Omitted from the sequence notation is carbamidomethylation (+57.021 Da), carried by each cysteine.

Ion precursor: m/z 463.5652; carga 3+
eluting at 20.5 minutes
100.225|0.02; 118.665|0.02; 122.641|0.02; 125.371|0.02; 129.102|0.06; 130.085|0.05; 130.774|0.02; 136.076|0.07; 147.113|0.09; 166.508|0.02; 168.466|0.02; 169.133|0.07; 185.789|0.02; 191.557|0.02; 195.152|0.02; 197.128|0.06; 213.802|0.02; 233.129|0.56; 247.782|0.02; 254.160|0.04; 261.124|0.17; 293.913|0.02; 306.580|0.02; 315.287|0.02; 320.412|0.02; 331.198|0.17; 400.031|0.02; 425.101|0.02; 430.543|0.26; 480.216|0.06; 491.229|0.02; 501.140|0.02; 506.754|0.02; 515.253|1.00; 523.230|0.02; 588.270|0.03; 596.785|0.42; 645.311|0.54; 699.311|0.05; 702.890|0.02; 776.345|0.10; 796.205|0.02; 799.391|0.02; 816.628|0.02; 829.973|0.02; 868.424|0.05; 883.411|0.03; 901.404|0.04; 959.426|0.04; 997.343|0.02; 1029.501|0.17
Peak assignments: y1-H2O at 129.102; y1-NH3 at 130.085; imm. Y at 136.076; y1 at 147.113; a2 at 169.133; b2 at 197.128; int PY-CO at 233.129; int PR at 254.160; int PY at 261.124; y3 at 331.198; y11(3+) at 430.543; y4 at 491.229; y9(2+) at 515.253; y10-NH3(2+) at 588.270; y10(2+) at 596.785; y11(2+) at 645.311; int PRPGMC at 699.311; y7 at 776.345; y9 at 1029.501
Sequences that fit: {"VPYPRPGMCPSK": "99%"}
Calculated mass: 1387.6741 Da; Backbone bonds with an ion: 7 of 11; Organism: Homo sapiens; Measured neutral mass: 1387.674 Da

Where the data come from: The material is from Homo sapiens. Enzymatic digestion was performed using trypsin. Peptide fragmentation: HCD.